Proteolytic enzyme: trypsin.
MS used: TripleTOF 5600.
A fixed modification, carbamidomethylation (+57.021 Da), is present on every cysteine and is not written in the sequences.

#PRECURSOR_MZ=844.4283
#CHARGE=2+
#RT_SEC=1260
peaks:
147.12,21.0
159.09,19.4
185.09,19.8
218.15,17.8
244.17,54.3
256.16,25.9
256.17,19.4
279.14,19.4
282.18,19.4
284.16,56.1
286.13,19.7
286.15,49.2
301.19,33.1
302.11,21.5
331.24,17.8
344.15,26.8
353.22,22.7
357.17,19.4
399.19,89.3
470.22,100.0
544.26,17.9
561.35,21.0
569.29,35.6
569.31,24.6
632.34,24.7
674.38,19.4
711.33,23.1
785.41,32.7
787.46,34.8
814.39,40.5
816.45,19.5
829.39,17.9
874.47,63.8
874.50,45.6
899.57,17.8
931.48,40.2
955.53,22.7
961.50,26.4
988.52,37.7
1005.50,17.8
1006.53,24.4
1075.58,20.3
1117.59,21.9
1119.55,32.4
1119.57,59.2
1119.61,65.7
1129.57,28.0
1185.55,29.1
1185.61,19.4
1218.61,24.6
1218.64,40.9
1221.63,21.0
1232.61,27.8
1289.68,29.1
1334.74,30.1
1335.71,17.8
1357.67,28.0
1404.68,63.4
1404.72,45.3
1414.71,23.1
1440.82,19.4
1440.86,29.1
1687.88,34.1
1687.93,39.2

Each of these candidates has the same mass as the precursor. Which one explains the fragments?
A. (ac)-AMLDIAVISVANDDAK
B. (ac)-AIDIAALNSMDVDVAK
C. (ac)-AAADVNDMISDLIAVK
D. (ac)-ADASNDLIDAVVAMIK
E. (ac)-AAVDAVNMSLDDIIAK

Candidate E. Matched b and y fragment ions: 2 for A, 2 for B, 4 for C, 2 for D and 15 for E.

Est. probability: 99%
Explained peaks: {"147.12": "y1", "218.15": "y2", "331.24": "y3", "674.38": "y6", "787.46": "y7", "874.50": "y8", "1119.57": "y10", "1218.64": "y11", "1289.68": "y12", "1404.72": "y13", "185.09": "b2", "284.16": "b3", "399.19": "b4", "470.22": "b5", "569.29": "b6", "988.52": "y9-NH3", "256.16": "a3", "344.15": "int(LDD)"}